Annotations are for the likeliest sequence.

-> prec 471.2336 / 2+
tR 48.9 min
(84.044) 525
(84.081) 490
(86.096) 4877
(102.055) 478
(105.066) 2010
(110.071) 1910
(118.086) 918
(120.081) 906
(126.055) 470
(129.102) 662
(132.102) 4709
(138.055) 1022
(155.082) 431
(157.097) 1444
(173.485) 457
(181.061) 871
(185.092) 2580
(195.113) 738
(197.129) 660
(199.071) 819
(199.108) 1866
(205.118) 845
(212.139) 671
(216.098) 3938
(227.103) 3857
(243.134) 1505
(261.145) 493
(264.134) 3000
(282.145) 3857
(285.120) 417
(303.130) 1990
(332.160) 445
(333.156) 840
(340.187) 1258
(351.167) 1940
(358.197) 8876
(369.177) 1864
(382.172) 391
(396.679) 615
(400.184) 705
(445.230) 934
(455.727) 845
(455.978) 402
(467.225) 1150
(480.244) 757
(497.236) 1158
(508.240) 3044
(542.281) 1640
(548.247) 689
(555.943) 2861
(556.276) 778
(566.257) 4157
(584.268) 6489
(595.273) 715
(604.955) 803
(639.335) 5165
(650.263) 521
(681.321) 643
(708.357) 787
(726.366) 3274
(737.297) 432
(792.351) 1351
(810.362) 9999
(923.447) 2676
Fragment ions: 132.102: y1 | 261.145: y2 | 358.197: y3 | 445.230: y4 | 542.281: y5 | 639.335: y6 | 726.366: y7 | 216.098: b2 | 303.130: b3 | 400.184: b4 | 497.236: b5 | 584.268: b6 | 681.321: b7 | 810.362: b8 | 243.134: y2-H2O | 340.187: y3-H2O | 708.357: y7-H2O | 199.071: b2-NH3 | 285.120: b3-H2O | 382.172: b4-H2O | 566.257: b6-H2O | 792.351: b8-H2O | 556.276: a6 | 157.097: internal-SP-CO | 185.092: internal-SP | 195.113: internal-PP | 199.108: internal-PE-CO | 227.103: internal-PE | 264.134: internal-SPP-H2O | 282.145: internal-SPP | 369.177: internal-SPPS | 508.240: internal-PPSPE | 84.044: immonium E-H2O | 86.096: immonium L/I | 102.055: immonium E
Proposed peptide: SQSPPSPEL (99%)
Mods: none
Precursor error: +2.6 ppm
Bond coverage: 7 of 8
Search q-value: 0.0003
Source protein: Heat shock protein 105 kDa (HSPH1, Q92598)
Residues: 552-560
Protein's organism: Homo sapiens
Precursor neutral mass: 940.453 Da

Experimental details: Organism: Homo sapiens. These are peptides measured without any protease digest. Mass spectrometer: Orbitrap Fusion.